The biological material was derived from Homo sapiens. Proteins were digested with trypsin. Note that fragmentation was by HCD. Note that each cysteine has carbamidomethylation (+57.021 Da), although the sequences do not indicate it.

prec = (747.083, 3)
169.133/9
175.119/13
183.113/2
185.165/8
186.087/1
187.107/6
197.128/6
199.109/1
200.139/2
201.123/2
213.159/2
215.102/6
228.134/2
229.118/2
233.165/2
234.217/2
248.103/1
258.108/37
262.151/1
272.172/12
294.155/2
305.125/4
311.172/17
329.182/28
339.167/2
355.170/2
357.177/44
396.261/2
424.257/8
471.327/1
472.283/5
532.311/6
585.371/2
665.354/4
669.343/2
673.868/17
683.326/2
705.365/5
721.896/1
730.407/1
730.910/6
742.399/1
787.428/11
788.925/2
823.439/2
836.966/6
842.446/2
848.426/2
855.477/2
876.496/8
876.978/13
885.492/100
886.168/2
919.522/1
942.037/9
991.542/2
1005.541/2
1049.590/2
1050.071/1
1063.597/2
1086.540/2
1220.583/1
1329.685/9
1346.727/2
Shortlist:
#1 [+43.0058]-VDVIPVNLPGEHGQRLPISR (99%)
Mods: carbamylation on the N-terminus
Molecular formula: C98H163N31O29
Theoretical neutral mass: 2238.2233 Da
Explained intensity: 83%
Bonds covered: 12 of 19
Interpreted peaks:
169.133/9 [int(PV-28)]
175.119/13 [y1]
183.113/2 [int(IS-18)]
185.165/8 [int(VI-28)]
186.087/1 [int(GQ)]
187.107/6 [int(DV-28)]
197.128/6 [int(PV)]
199.109/1 [n/a]
200.139/2 [n/a]
201.123/2 [int(IS)]
213.159/2 [int(VI)]
215.102/6 [int(DV)]
228.134/2 [y4-17(2+)]
229.118/2 [n/a]
233.165/2 [n/a]
234.217/2 [n/a]
248.103/1 [n/a]
258.108/37 [b2]
262.151/1 [y2]
272.172/12 [n/a]
294.155/2 [n/a]
305.125/4 [n/a]
311.172/17 [int(PVN)]
329.182/28 [a3]
339.167/2 [b3-18]
355.170/2 [n/a]
357.177/44 [b3]
396.261/2 [n/a]
424.257/8 [int(IPVN)]
471.327/1 [n/a]
472.283/5 [y4]
532.311/6 [y9(2+)]
585.371/2 [y5]
665.354/4 [y12-17(2+)]
669.343/2 [n/a]
673.868/17 [y12(2+)]
683.326/2 [n/a]
705.365/5 [n/a]
721.896/1 [y13-17(2+)]
730.407/1 [y13(2+)]
730.910/6 [n/a]
742.399/1 [n/a]
787.428/11 [y14(2+)]
788.925/2 [n/a]
823.439/2 [n/a]
836.966/6 [y15(2+)]
842.446/2 [n/a]
848.426/2 [n/a]
855.477/2 [n/a]
876.496/8 [n/a]
876.978/13 [y16-17(2+)]
885.492/100 [y16(2+)]
886.168/2 [n/a]
919.522/1 [n/a]
942.037/9 [y17(2+)]
991.542/2 [n/a]
1005.541/2 [n/a]
1049.590/2 [n/a]
1050.071/1 [n/a]
1063.597/2 [y9]
1086.540/2 [n/a]
1220.583/1 [n/a]
1329.685/9 [y12-17]
1346.727/2 [y12]